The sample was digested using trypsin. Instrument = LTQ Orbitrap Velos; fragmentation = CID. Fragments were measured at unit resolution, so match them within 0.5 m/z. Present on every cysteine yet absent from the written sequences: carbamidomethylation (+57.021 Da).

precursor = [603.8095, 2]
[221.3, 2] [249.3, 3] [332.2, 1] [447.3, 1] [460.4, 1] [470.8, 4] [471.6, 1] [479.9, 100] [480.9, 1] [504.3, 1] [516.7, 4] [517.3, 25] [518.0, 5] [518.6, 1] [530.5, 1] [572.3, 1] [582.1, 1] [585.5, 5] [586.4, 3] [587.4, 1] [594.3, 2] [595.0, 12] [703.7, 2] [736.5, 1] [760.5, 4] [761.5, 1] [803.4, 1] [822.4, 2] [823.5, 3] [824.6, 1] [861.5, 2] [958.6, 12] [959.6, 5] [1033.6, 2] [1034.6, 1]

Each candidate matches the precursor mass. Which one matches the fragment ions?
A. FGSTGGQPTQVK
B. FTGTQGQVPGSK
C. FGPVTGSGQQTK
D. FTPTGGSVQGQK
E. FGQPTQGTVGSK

Answer: D

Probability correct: 99%
Assignments: 460.4 = y4, 760.5 = y8, 958.6 = y10, 479.9 = y10²⁺, 249.3 = b2, 470.8 = y10-H2O²⁺, 595.0 = precursor-H2O²⁺, 761.5 = y8 13C, 959.6 = y10 13C